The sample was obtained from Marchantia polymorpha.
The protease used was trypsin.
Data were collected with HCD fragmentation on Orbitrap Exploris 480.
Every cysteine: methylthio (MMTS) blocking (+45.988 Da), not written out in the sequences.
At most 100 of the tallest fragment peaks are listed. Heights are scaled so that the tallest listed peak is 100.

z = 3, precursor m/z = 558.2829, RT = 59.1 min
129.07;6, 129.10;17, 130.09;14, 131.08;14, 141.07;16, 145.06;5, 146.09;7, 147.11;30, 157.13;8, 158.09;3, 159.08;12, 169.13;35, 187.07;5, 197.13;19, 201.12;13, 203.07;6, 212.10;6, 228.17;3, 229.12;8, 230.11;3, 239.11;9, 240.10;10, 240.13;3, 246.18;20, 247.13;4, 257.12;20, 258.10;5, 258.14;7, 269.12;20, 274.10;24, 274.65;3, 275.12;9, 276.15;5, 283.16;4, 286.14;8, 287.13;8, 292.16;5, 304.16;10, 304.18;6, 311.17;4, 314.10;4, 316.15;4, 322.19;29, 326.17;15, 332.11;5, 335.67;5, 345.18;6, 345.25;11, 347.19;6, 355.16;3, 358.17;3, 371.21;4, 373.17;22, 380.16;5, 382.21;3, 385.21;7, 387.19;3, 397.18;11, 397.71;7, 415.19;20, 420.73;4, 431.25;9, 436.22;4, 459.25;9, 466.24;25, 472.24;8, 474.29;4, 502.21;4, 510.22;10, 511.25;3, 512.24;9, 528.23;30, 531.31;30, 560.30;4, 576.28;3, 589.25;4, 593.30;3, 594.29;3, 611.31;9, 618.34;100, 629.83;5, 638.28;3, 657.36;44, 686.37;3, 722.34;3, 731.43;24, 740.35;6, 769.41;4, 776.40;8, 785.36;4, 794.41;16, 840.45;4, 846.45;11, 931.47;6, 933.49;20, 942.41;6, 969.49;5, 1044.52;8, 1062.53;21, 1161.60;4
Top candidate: GTQQPVESDISGEVVK (very strong)
Elemental formula: C70H117N19O28
Monoisotopic mass: 1671.8315 Da
Precursor mass error: -2.8 ppm
Taxon: Marchantia polymorpha
Precursor neutral mass: 1671.827 Da
Peptide ends: one end was not made by the enzyme
Ions assigned:
y1-H2O 129.10
y1-NH3 130.09
a2 131.08
b2-H2O 141.07
internal SG 145.06
y1 147.11
b2 159.08
internal PV-CO 169.13
internal GE 187.07
internal PV 197.13
internal IS 201.12
internal SD 203.07
internal TQ-H2O 212.10
y2-H2O 228.17
internal VE 229.12
internal TQ 230.11
internal ISG-H2O 240.13
y2 246.18
internal QQ 257.12
internal ISG 258.14
b3-H2O 269.12
internal SGE 274.10
internal GEV 286.14
b3 287.13
internal ESD-H2O 314.10
internal VES 316.15
internal PVE 326.17
internal ESD 332.11
y3 345.25
internal TQQ 358.17
internal DISG 373.17
internal GEVV 385.21
internal ISGE 387.19
b4-H2O 397.18
b4 415.19
y4 474.29
b5 512.24
internal PVESD 528.23
y5 531.31
b6-H2O 593.30
b6-NH3 594.29
b6 611.31
y6 618.34
y12(2+) 629.83
b7-H2O 722.34
y7 731.43
b7 740.35
y8 846.45
y9 933.49
b9 942.41
y10-H2O 1044.52
y10 1062.53
y11 1161.60